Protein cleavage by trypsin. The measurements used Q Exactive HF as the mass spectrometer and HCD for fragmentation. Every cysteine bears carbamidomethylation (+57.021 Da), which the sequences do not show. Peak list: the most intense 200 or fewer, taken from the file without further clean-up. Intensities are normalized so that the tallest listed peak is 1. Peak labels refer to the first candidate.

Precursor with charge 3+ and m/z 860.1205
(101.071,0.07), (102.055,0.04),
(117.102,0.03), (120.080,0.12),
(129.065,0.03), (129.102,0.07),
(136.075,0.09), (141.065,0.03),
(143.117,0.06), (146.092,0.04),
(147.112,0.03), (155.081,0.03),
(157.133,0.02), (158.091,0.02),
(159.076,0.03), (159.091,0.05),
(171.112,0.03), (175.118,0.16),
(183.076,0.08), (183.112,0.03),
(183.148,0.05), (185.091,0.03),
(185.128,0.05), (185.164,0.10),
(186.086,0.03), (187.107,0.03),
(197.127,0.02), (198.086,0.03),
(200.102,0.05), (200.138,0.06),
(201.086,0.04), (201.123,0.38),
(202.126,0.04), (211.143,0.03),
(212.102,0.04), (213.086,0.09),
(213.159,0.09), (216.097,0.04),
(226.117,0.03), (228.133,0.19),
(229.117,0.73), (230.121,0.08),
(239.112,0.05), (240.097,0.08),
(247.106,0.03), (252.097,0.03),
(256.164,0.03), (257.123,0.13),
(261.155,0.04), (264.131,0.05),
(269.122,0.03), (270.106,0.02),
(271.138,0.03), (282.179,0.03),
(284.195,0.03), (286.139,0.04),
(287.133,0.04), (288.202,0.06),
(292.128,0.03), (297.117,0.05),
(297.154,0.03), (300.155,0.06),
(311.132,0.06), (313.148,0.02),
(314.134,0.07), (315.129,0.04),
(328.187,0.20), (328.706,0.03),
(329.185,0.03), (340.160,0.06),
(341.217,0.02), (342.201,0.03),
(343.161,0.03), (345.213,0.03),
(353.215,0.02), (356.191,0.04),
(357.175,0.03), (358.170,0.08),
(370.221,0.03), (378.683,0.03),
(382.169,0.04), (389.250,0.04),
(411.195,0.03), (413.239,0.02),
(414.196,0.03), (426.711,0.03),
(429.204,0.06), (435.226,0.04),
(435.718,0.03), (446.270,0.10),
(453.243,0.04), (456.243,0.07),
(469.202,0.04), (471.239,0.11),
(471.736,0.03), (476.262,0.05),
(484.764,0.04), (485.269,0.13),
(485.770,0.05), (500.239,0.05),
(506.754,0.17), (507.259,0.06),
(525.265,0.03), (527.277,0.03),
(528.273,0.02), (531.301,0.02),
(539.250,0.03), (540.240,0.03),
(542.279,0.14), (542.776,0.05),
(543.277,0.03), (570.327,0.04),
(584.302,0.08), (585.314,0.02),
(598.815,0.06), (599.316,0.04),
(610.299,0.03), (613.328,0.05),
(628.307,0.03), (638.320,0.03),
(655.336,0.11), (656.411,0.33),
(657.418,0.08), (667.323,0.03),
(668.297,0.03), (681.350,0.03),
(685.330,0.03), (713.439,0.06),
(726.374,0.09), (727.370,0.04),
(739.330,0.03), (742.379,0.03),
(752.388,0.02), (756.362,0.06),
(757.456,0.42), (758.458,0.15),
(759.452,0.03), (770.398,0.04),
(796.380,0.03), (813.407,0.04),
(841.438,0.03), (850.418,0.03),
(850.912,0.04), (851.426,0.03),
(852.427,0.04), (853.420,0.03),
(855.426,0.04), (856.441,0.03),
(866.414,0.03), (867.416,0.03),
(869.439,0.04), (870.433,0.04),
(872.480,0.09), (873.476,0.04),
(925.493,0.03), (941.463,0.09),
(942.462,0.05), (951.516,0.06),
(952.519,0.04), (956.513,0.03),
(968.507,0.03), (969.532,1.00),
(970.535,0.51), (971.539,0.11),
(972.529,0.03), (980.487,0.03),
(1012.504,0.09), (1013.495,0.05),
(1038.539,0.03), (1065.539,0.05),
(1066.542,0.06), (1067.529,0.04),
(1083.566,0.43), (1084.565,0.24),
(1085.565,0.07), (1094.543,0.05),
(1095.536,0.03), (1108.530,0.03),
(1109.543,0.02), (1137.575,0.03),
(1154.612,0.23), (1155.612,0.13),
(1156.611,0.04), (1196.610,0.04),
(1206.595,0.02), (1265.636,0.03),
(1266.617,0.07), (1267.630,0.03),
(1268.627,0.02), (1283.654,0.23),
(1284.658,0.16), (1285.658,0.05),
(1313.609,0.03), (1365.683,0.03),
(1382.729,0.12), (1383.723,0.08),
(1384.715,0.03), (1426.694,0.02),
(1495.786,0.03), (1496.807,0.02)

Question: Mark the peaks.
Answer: 175.118 = y1, 288.202 = y2, 389.250 = y3, 446.270 = y4, 656.411 = y6, 328.706 = y6++, 757.456 = y7, 872.480 = y8, 969.532 = y9, 485.269 = y9++, 1083.566 = y10, 1154.612 = y11, 1283.654 = y12, 1382.729 = y13, 229.117 = b2, 328.187 = b3, 456.243 = b4, 584.302 = b5, 655.336 = b6, 726.374 = b7, 813.407 = b8, 870.433 = b9, 941.463 = b10, 1012.504 = b11, 158.091 = y1-NH3, 370.221 = y7-H2O++, 951.516 = y9-H2O, 476.262 = y9-H2O++, 1066.542 = y10-NH3, 1137.575 = y11-NH3, 1265.636 = y12-H2O, 1266.617 = y12-NH3, 1365.683 = y13-NH3, 796.380 = b8-NH3, 201.123 = a2, 129.065 = int. GA, 141.065 = int. AS-H2O, 143.117 = int. LG-CO, 157.133 = int. AL-CO, 159.076 = int. AS, 171.112 = int. LG, 183.076 = int. EA-H2O, 183.148 = int. PL-CO, 185.091 = int. PD-CO, 185.128 = int. AL, 185.164 = int. LV-CO, 186.086 = int. AN, 198.086 = int. ASG-H2O, 200.102 = int. QA, 200.138 = int. VQ-CO, 201.086 = int. EA, 211.143 = int. PL, 212.102 = int. NP, 213.086 = int. PD, 213.159 = int. LV, 216.097 = int. ASG, 228.133 = int. VQ, 256.164 = int. AAL, 257.123 = int. QQ, 271.138 = int. QAA, 284.195 = int. ALV, 287.133 = int. AASG, 297.117 = int. EAN-H2O, 300.155 = int. VEA, 314.134 = int. PDT, 315.129 = int. EAN, 341.217 = int. LVQ, 342.201 = int. LVE, 356.191 = int. VQQ, 358.170 = int. QAAS, 413.239 = int. ALVE, 414.196 = int. VEAN, 101.071 = imm Q, 102.055 = imm E, 202.126 = a2 iso1, 230.121 = b2 iso1, 485.770 = y9++ iso1, 657.418 = y6 iso1, 758.458 = y7 iso1, 873.476 = y8 iso1, 942.462 = b10 iso1, 952.519 = y9-H2O iso1, 970.535 = y9 iso1, 971.539 = y9 iso2, 1084.565 = y10 iso1, 1085.565 = y10 iso2, 1155.612 = y11 iso1, 1156.611 = y11 iso2, 1267.630 = y12-NH3 iso1, 1268.627 = y12-NH3 iso2, 1284.658 = y12 iso1, 1285.658 = y12 iso2, 1383.723 = y13 iso1, 1384.715 = y13 iso2

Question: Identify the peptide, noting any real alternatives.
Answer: DLVQQAASGAAALVEANPDTPLGTLR (confidence 99%)

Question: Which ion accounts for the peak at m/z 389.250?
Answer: At m/z 389.250 the ion is y3, which denotes the last 3 residues (TLR), charge 1+.